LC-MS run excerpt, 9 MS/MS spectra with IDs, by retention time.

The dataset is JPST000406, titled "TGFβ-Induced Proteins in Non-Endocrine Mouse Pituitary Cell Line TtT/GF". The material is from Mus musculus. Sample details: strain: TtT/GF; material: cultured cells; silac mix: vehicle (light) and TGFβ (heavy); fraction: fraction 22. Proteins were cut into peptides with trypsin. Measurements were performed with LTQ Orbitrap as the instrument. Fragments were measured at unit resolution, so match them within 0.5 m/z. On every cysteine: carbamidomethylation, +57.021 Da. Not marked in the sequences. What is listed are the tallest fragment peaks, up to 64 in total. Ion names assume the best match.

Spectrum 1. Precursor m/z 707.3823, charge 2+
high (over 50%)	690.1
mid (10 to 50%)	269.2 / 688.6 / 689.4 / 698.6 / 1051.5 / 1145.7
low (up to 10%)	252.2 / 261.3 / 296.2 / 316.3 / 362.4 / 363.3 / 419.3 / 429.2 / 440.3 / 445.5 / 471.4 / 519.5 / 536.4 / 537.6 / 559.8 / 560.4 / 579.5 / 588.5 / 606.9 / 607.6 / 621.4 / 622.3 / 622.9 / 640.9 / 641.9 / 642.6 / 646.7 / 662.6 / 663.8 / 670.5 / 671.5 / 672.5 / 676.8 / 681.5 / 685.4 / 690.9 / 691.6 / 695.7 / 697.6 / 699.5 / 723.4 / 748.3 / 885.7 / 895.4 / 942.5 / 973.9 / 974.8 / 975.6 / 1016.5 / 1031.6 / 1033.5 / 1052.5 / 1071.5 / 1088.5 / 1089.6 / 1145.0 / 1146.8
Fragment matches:
m/z 363.3: y3
m/z 519.5: y5
m/z 691.6: y7
m/z 974.8: y10
m/z 1031.6: y11
m/z 1088.5: y12
m/z 1145.7: y13
m/z 641.9: y14(2+)
m/z 269.2: b2
m/z 440.3: b5
m/z 723.4: b8
m/z 1051.5: b12
m/z 698.6: precursor-18(2+)
m/z 975.6: y10+i
m/z 1052.5: b12+i
m/z 1089.6: y12+i
m/z 1146.8: y13+i
Possible identities:
- MHGGGPSVTAGVPLK[Label:13C(6)], probability 0.99
Theoretical neutral mass: 1412.7541 Da; Bonds covered: 8 of 14; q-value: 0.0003

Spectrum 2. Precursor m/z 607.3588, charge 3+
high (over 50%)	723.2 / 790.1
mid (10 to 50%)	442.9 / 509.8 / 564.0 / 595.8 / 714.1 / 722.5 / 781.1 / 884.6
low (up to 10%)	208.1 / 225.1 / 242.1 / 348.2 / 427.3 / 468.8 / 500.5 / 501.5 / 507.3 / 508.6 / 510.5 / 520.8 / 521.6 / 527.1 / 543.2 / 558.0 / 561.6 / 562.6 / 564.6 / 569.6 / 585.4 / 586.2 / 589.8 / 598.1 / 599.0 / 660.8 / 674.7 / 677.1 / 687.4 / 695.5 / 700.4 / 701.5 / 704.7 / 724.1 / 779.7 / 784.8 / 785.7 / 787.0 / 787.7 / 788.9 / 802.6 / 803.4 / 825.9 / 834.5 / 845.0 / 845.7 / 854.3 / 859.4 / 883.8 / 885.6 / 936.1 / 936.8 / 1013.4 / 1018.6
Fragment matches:
m/z 500.5: y4
m/z 700.4: y6
m/z 787.7: y7
m/z 884.6: y8
m/z 442.9: y8(2+)
m/z 1018.6: y9
m/z 509.8: y9(2+)
m/z 674.7: y12(2+)
m/z 723.2: y13(2+)
m/z 790.1: y14(2+)
m/z 527.1: y14(3+)
m/z 854.3: y15(2+)
m/z 242.1: b2
m/z 687.4: b6
m/z 802.6: b7
m/z 936.8: b8
m/z 714.1: y13-18(2+)
m/z 781.1: y14-18(2+)
m/z 564.0: y15-18(3+)
m/z 501.5: y4+i
m/z 885.6: y8+i
Possible identities:
- IQK[Label:13C(6)]PTLDK[Label:13C(6)]PSAETFVK[Label:13C(6)], probability 0.99
Theoretical neutral mass: 1819.0589 Da; Bonds covered: 10 of 15; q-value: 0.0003

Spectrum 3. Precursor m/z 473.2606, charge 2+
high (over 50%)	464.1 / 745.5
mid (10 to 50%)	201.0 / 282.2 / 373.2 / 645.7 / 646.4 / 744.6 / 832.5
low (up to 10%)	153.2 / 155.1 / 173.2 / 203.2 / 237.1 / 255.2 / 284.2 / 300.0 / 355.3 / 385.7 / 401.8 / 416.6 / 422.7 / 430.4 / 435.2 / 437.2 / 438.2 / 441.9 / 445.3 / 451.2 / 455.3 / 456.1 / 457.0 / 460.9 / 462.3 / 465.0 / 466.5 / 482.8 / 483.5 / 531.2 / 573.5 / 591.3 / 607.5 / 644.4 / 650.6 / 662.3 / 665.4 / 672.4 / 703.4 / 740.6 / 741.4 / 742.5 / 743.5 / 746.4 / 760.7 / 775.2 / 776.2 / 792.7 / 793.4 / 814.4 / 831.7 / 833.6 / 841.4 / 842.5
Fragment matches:
m/z 153.2: y1
m/z 284.2: y2
m/z 355.3: y3
m/z 483.5: y4
m/z 646.4: y5
m/z 745.5: y6
m/z 373.2: y6(2+)
m/z 832.5: y7
m/z 201.0: b2
m/z 662.3: b6
m/z 793.4: b7
m/z 282.2: b3-18
m/z 644.4: b6-18
m/z 173.2: a2
m/z 464.1: precursor-18(2+)
m/z 746.4: y6+i
m/z 833.6: y7+i
Possible identities:
- LSVYQAMK[Label:13C(6)], probability 0.99
Theoretical neutral mass: 944.5097 Da; Bonds covered: 7 of 7; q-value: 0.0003

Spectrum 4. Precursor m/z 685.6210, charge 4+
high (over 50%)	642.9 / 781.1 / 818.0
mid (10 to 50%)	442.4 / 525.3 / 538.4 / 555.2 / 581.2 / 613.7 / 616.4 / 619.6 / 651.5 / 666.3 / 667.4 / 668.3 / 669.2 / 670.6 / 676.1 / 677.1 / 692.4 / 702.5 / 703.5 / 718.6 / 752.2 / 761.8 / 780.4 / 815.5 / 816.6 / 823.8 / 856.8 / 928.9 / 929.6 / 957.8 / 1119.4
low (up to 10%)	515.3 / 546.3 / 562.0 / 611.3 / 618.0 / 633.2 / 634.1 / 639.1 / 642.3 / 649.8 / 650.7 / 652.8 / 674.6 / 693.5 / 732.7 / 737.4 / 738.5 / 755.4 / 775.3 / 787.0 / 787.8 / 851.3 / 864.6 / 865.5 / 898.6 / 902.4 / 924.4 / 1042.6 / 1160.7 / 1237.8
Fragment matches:
m/z 692.4: y6
m/z 442.4: y8(2+)
m/z 1237.8: y11
m/z 718.6: y13(2+)
m/z 787.0: y14(2+)
m/z 525.3: y14(3+)
m/z 851.3: y15(2+)
m/z 924.4: y16(2+)
m/z 649.8: y17(3+)
m/z 1042.6: y18(2+)
m/z 761.8: y20(3+)
m/z 781.1: y21(3+)
m/z 823.8: y22(3+)
m/z 856.8: y23(3+)
m/z 652.8: b12(2+)
m/z 702.5: b13(2+)
m/z 752.2: b14(2+)
m/z 864.6: b16(2+)
m/z 928.9: b17(2+)
m/z 957.8: b18(2+)
m/z 619.6: y11(2+) or b17(3+)
m/z 693.5: y6+i
Possible identities:
- ATVQGAQHVFQHVVPQEGK[Label:13C(6)]PVTNQK[Label:13C(6)], probability 0.99
Theoretical neutral mass: 2738.4655 Da; Bonds covered: 16 of 24; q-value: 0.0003

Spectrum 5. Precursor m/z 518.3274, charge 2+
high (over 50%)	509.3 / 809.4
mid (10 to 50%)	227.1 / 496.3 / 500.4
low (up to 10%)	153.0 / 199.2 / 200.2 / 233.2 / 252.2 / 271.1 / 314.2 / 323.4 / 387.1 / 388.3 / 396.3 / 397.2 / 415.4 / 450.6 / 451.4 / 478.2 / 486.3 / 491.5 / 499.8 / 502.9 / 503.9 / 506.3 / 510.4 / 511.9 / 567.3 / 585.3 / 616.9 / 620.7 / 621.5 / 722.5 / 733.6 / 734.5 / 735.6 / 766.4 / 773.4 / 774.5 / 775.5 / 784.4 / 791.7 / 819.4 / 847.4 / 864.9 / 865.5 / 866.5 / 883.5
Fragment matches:
m/z 252.2: y2
m/z 451.4: y4
m/z 621.5: y6
m/z 722.5: y7
m/z 809.4: y8
m/z 227.1: b2
m/z 314.2: b3
m/z 585.3: b6
m/z 883.5: b9
m/z 396.3: y8-18(2+)
m/z 496.3: b5-18
m/z 865.5: b9-18
m/z 199.2: a2
m/z 509.3: precursor-18(2+)
Possible identities:
- LLSTVAQAVK[Label:13C(6)], probability 0.99
Theoretical neutral mass: 1034.6431 Da; Bonds covered: 6 of 9; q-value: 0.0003

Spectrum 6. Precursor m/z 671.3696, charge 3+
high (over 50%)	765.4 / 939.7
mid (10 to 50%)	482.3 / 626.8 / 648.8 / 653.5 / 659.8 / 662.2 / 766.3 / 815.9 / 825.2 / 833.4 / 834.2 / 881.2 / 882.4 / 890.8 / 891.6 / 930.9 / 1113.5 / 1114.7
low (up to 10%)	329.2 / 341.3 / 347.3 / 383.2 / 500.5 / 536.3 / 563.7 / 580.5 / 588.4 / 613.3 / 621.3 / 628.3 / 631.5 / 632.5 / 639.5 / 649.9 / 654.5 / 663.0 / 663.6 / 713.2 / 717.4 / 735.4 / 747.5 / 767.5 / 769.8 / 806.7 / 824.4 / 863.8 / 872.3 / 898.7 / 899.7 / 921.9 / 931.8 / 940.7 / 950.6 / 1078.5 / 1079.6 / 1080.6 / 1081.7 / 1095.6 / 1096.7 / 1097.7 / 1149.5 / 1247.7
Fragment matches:
m/z 383.2: y3
m/z 482.3: y4
m/z 765.4: y7
m/z 899.7: y8
m/z 639.5: y11(2+)
m/z 713.2: y12(2+)
m/z 833.4: y14(2+)
m/z 890.8: y15(2+)
m/z 939.7: y16(2+)
m/z 626.8: y16(3+)
m/z 347.3: b3
m/z 588.4: b5
m/z 735.4: b6
m/z 950.6: b8
m/z 1113.5: b9
m/z 1247.7: b10
m/z 815.9: b14(2+)
m/z 881.2: b15(2+)
m/z 824.4: y14-18(2+)
m/z 329.2: b3-18
m/z 717.4: b6-18
m/z 1095.6: b9-18
m/z 766.3: y7+i
m/z 1114.7: b9+i
Possible identities:
- K[Label:13C(6)]PDQIFQSYK[Label:13C(6)]PGEVMVK[Label:13C(6)], probability 0.99
Theoretical neutral mass: 2011.0947 Da; Bonds covered: 11 of 16; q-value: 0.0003

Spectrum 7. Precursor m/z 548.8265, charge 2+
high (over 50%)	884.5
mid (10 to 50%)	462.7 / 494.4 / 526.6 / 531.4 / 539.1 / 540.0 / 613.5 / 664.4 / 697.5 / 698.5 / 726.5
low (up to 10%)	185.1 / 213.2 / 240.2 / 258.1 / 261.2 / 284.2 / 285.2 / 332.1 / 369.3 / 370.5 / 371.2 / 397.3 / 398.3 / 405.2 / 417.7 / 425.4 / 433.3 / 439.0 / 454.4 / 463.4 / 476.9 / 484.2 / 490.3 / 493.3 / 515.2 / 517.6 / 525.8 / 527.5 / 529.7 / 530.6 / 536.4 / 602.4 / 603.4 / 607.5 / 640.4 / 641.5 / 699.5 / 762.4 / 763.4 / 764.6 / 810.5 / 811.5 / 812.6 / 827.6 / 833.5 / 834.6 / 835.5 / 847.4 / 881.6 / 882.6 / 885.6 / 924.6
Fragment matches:
m/z 397.3: y3
m/z 494.4: y4
m/z 607.5: y5
m/z 664.4: y6
m/z 827.6: y7
m/z 884.5: y8
m/z 213.2: b2
m/z 433.3: b4
m/z 490.3: b5
m/z 603.4: b6
m/z 847.4: b8
m/z 810.5: y7-17
m/z 185.1: a2
m/z 405.2: a4
m/z 885.6: y8+i
Possible identities:
- VIGYGLPFPK[Label:13C(6)], probability 0.99
Theoretical neutral mass: 1095.6424 Da; Bonds covered: 7 of 9; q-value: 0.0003

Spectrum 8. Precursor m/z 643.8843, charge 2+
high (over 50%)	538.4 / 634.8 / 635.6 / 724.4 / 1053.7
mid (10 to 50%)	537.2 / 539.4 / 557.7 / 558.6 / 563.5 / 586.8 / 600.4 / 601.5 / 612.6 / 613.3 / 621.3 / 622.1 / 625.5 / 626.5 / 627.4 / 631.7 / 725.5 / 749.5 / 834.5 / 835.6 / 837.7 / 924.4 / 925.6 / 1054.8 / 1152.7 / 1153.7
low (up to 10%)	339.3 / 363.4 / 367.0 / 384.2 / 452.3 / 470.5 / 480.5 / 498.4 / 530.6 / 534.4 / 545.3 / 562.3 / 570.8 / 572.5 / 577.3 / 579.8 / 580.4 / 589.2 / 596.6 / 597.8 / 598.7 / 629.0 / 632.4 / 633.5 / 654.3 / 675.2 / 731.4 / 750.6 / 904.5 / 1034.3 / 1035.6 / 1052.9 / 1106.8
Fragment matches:
m/z 538.4: y4
m/z 724.4: y5
m/z 837.7: y6
m/z 924.4: y7
m/z 1053.7: y8
m/z 1152.7: y9
m/z 363.4: b3
m/z 563.5: b5
m/z 749.5: b6
m/z 1106.8: b9
m/z 634.8: precursor-18(2+)
m/z 539.4: y4+i
m/z 725.5: y5+i
m/z 750.6: b6+i
m/z 925.6: y7+i
m/z 1054.8: y8+i
m/z 1153.7: y9+i
Possible identities:
- K[Label:13C(6)]VESLWPIFR[Label:13C(6)], probability 0.99
Theoretical neutral mass: 1285.7586 Da; Bonds covered: 7 of 9; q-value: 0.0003

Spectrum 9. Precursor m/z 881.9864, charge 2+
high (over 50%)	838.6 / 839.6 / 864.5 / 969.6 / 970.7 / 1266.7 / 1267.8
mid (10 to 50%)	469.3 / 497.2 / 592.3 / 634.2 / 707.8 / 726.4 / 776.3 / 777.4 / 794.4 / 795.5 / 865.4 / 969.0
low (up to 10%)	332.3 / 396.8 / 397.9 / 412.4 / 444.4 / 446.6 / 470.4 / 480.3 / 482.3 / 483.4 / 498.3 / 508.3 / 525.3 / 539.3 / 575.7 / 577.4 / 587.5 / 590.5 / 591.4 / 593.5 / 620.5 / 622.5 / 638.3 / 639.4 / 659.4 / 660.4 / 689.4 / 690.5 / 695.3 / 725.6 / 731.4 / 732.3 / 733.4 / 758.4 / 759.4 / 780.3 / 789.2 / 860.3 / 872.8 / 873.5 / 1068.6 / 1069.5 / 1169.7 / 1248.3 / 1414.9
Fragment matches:
m/z 969.6: y9
m/z 1068.6: y10
m/z 1169.7: y11
m/z 1266.7: y12
m/z 634.2: y12(2+)
m/z 707.8: y13(2+)
m/z 497.2: b4
m/z 695.3: b6
m/z 794.4: b7
m/z 776.3: b7-18
m/z 469.3: a4
m/z 498.3: b4+i
m/z 795.5: b7+i
m/z 970.7: y9+i
m/z 1267.8: y12+i
Possible identities:
- VSYFPTVPGVYIVSTK[Label:13C(6)], probability 0.90
Theoretical neutral mass: 1761.9649 Da; Bonds covered: 5 of 15; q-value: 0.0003